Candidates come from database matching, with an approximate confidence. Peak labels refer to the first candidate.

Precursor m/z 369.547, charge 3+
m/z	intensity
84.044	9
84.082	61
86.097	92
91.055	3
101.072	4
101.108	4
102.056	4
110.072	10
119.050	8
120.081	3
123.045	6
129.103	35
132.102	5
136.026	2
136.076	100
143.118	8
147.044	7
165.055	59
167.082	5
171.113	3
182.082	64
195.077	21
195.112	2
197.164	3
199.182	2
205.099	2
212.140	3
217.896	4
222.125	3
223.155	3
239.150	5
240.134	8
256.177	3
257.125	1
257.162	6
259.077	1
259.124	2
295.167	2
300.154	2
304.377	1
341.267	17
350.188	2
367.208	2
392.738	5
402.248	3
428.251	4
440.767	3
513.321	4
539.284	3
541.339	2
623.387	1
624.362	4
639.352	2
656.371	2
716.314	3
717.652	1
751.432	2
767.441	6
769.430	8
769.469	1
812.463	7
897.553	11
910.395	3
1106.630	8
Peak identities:
| m/z | ion |
|---|---|
| 182.082 | y1 |
| 295.167 | y2 |
| 257.162 | b2 |
| 513.321 | b4 |
| 812.463 | b7 |
| 239.150 | b2-H2O |
| 240.134 | b2-NH3 |
| 367.208 | b3-H2O |
| 101.108 | a1 |
| 1106.630 | parent |
| 143.118 | internal GL-CO |
| 171.113 | internal GL |
| 257.125 | internal QQ |
| 300.154 | internal EGL |
| 428.251 | internal KEGL |
| 84.044 | imm E-H2O |
| 84.082 | imm K-NH3 |
| 86.097 | imm L/I |
| 101.072 | imm Q |
| 102.056 | imm E |
| 136.076 | imm Y |
Candidates, best first: {"KQQKEGLLY": "secure, 99%"}
Mods: none; Molecular formula: C50H83N13O15; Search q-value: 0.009; Source protein: DnaJ homolog subfamily B member 12 (DNAJB12, Q9NXW2); Protein's organism: Homo sapiens; Precursor neutral mass: 1105.619 Da

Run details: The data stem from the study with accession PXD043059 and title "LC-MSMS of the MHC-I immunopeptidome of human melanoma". The analysed material came from Homo sapiens. Sample conditions: extract: MHC class I immunoprecipitated peptides. Prep note: protease digestion skipped. Tandem mass spectra were obtained on orbitrap.